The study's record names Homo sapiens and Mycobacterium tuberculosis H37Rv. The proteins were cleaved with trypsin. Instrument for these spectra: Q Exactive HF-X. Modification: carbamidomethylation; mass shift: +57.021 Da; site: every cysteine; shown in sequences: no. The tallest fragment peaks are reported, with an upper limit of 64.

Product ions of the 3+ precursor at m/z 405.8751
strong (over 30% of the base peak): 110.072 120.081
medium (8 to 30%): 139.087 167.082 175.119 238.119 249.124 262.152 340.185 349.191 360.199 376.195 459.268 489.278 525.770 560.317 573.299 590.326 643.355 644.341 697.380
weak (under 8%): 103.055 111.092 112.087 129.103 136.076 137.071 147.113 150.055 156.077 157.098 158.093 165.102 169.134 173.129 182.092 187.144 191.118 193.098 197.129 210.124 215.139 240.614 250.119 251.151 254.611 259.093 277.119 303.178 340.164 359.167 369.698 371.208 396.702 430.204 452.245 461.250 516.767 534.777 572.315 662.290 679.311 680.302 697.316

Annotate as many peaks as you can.
120.081 → immonium F
110.072 → immonium H
560.317 → y5
175.119 → y1
349.191 → y6(2+)
340.185 → y6-H2O(2+)
249.124 → a2
459.268 → y4
525.770 → y9-H2O(2+)
697.380 → y6
360.199 → y3
158.093 → y1-NH3
112.087 → immonium R-NH3
277.119 → b2
461.250 → y8-H2O(2+)
259.093 → int. EE
534.777 → y9(2+)
251.151 → int. LH

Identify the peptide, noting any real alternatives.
{"FEELHTVANR": "secure"}